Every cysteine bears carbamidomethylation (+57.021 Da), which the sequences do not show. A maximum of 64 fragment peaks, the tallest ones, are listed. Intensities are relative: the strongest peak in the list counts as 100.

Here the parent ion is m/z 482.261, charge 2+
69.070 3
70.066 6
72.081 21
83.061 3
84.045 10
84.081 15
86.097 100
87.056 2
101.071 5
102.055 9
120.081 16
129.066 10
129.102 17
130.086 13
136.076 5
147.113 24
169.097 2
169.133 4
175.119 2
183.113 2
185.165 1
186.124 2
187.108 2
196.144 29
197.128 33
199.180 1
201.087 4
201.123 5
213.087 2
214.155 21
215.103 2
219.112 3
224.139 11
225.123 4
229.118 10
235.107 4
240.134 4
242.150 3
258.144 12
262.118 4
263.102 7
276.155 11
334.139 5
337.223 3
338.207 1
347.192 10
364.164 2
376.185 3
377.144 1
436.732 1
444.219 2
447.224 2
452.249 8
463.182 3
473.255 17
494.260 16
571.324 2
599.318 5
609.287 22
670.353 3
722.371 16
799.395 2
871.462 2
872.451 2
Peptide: QIIDFAEK
Confidence: 99%
Calculated mass: 962.5073 Da; Intensity explained: 73%
Assigned peaks: y1 at 147.113, y2 at 276.155, y3 at 347.192, y4 at 494.260, y5 at 609.287, y6 at 722.371, b2 at 242.150, y1-H2O at 129.102, y1-NH3 at 130.086, y2-H2O at 258.144, b2-H2O at 224.139, b2-NH3 at 225.123, b3-H2O at 337.223, b3-NH3 at 338.207, b4-H2O at 452.249, b5-H2O at 599.318, b6-H2O at 670.353, b7-H2O at 799.395, a1 at 101.071, a2 at 214.155, parent-H2O 2+ at 473.255, int(AE) at 201.087, int(ID-CO) at 201.123, int(FA) at 219.112, int(ID) at 229.118, int(DF-CO) at 235.107, int(DF) at 263.102, int(DFA) at 334.139, int(IDF) at 376.185, int(IDFA) at 447.224, int(DFAE) at 463.182, E-H2O immonium at 84.045, K-NH3 immonium at 84.081, L/I immonium at 86.097, E immonium at 102.055, F immonium at 120.081

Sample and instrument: The sample: organism: SEM1b microbial consortium (Ruminiclostridium thermocellum, Coprothermobacter proteolyticus, Methanothermobacter thermautotrophicus and others); material: cells from culture; medium: spruce cellulose medium; time: 13 h. Proteins were subjected to digestion with trypsin. Spectra were recorded on Q Exactive using HCD fragmentation.